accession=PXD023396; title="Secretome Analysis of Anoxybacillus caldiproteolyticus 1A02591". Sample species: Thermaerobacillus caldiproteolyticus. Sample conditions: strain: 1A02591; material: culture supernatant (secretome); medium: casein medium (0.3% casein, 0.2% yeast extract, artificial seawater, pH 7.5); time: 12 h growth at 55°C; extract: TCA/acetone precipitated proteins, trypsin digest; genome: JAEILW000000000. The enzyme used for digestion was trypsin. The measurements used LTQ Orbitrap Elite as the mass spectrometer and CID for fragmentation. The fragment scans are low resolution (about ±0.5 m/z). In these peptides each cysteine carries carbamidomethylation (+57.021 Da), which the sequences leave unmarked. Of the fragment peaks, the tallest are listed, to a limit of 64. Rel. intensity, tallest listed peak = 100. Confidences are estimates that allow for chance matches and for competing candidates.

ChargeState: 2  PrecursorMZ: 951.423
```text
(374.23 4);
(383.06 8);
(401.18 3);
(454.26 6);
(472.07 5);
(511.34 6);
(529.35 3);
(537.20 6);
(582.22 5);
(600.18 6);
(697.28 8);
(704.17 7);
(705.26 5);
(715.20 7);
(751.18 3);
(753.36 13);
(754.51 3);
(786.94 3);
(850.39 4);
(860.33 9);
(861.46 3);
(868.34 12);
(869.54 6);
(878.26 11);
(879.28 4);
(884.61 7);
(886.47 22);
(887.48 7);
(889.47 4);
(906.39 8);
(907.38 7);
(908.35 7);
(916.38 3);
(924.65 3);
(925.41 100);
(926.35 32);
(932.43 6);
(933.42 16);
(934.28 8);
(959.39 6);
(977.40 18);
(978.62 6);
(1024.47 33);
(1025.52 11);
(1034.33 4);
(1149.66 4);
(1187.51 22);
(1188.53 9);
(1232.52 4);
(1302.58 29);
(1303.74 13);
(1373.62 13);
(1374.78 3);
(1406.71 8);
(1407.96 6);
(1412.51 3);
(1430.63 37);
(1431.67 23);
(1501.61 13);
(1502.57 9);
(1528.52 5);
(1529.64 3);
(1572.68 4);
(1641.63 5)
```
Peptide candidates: {"EAEAAGADYVGDTDYINK": "near certain, 99%"}
Modified residues: none | Molecular formula: C81H120N20O33 | Bonds covered: 13 of 17 | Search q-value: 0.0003 | Order taken from the database: E1-E3, T13-D14, N17-K18
Fragment ions:
* 374.23 = y3
* 537.20 = y4
* 753.36 = y6
* 868.34 = y7
* 925.41 = y8
* 1024.47 = y9
* 1187.51 = y10
* 1302.58 = y11
* 1373.62 = y12
* 1430.63 = y13
* 1501.61 = y14
* 1572.68 = y15
* 786.94 = y15^2
* 401.18 = b4
* 472.07 = b5
* 529.35 = b6
* 600.18 = b7
* 715.20 = b8
* 878.26 = b9
* 977.40 = b10
* 1034.33 = b11
* 1528.52 = b15
* 1641.63 = b16
* 383.06 = b4-H2O
* 454.26 = b5-H2O
* 511.34 = b6-H2O
* 582.22 = b7-H2O
* 697.28 = b8-H2O
* 860.33 = b9-H2O
* 959.39 = b10-H2O
* 1232.52 = b13-H2O
* 754.51 = y6 13C
* 861.46 = b9-H2O 13C
* 879.28 = b9 13C
* 926.35 = y8 13C
* 1025.52 = y9 13C
* 1188.53 = y10 13C
* 1303.74 = y11 13C
* 1374.78 = y12 13C
* 1431.67 = y13 13C
* 1502.57 = y14 13C
* 1529.64 = b15 13C